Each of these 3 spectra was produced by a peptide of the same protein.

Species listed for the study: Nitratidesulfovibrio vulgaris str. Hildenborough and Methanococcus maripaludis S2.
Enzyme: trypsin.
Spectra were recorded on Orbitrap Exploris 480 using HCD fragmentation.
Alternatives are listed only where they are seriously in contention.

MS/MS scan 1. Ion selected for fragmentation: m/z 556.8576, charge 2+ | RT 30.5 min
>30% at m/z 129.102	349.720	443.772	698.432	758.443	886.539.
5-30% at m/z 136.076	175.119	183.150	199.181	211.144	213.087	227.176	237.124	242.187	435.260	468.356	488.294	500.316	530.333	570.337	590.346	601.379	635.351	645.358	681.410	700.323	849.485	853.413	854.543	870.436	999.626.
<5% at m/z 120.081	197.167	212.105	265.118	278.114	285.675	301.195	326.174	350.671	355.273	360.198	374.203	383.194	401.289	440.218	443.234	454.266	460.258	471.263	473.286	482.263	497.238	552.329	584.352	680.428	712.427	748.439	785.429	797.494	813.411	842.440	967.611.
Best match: ILKLDELIR [0.99]
Fragment matches:
y1: 175.12
y3: 401.29
y4: 530.33
y5: 645.36
y6: 758.44
y7: 886.54
y7^2+: 443.77
y8: 999.63
y8^2+: 500.32
b2: 227.18
b3: 355.27
b4: 468.36
b6: 712.43
y7-NH3^2+: 435.26
a2: 199.18

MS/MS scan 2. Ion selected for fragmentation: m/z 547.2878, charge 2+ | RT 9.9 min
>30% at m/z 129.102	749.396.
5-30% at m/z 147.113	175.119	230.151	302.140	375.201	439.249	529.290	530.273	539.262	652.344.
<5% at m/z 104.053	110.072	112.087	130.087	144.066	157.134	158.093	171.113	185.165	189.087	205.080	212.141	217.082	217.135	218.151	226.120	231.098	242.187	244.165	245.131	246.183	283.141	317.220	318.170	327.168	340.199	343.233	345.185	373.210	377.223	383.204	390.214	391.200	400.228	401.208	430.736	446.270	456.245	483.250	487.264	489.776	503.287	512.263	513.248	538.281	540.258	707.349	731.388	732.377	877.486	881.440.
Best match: DTKPISNYR [0.99]
Fragment matches:
y1: 175.12
y4: 539.26
y5: 652.34
y6: 749.40
y6^2+: 375.20
y7: 877.49
y7^2+: 439.25
y8^2+: 489.78
b2: 217.08
y1-NH3: 158.09
y6-H2O: 731.39
y6-NH3: 732.38
y7-NH3^2+: 430.74
b3-H2O: 327.17
a2: 189.09
precursor-H2O^2+: 538.28
internal TK-H2O: 212.14
internal TK: 230.15
R-NH3 immonium: 112.09

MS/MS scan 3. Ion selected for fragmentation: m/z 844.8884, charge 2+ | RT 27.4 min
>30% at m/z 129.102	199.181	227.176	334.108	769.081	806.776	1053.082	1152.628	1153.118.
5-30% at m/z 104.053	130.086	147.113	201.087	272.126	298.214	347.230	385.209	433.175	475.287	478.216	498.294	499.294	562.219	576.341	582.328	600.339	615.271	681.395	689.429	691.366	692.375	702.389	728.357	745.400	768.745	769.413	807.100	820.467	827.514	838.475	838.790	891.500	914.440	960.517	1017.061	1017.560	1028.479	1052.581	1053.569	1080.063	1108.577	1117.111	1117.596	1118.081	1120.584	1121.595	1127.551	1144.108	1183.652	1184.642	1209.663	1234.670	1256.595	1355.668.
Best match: SDMVEVNWIHDESK [0.99]
Fragment matches:
y1: 147.11
y4: 478.22
y5: 615.27
y6: 728.36
y7: 914.44
y8: 1028.48
y9: 1127.55
y10: 1256.60
y11: 1355.67
b3: 334.11
b4: 433.18
b5: 562.22
y1-H2O: 129.10
y1-NH3: 130.09
M immonium: 104.05
Probable second peptide in the scan: ILAEALNEKEAILTEAKEEASKK/3 at m/z 843.47, with b2 227.18, b3 298.21, b5 498.29, y6 691.37, y10 1120.58

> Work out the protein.
Probable bifunctional tRNA threonylcarbamoyladenosine biosynthesis protein (MMP0415, Q6M056, Methanococcus maripaludis).

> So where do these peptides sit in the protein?
DTKPISNYR (314-322), SDMVEVNWIHDESK (323-336), ILKLDELIR (383-391).

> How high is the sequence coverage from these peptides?
Sequence coverage is 6% (32 of 548 residues).